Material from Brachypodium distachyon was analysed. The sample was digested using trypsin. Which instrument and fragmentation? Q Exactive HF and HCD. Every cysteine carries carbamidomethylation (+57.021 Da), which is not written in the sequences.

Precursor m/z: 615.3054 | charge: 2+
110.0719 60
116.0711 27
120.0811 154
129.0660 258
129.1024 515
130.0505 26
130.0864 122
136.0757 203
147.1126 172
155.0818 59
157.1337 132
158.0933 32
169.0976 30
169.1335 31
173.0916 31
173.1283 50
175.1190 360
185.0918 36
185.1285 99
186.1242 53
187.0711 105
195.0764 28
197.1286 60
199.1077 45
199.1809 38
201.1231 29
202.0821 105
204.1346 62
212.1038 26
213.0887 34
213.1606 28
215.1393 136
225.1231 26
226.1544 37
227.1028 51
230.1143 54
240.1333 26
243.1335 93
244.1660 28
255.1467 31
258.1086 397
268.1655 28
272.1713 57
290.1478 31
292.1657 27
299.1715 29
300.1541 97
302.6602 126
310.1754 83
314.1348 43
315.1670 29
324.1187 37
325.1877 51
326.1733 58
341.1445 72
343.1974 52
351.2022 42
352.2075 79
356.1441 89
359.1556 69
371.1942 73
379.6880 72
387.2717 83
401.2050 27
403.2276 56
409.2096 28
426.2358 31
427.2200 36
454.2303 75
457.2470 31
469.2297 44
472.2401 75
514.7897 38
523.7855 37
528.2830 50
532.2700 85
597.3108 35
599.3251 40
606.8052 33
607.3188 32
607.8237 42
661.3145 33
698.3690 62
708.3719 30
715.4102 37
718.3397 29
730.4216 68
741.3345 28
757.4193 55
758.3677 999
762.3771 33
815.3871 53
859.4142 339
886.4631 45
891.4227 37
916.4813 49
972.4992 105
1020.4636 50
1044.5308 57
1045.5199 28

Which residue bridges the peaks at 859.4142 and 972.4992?
The gap equals 113.0850 and corresponds to leucine or isoleucine (L/I), which has a residue mass of 113.0841.

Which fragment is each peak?
129.0660 b2, 158.0933 y1-NH3, 175.1190 y1, 230.1143 a3, 258.1086 b3, 290.1478 y2, 300.1541 int. GEL, 343.1974 a4, 356.1441 int. PEE, 371.1942 b4, 379.6880 y6^2, 401.2050 int. GELT, 403.2276 y3, 454.2303 b5-H2O, 469.2297 int. PEEL, 472.2401 b5, 532.2700 y4, 661.3145 y5, 741.3345 y6-NH3, 758.3677 y6, 859.4142 y7, 972.4992 y8

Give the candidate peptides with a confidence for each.
AGELTPEELDR [99%]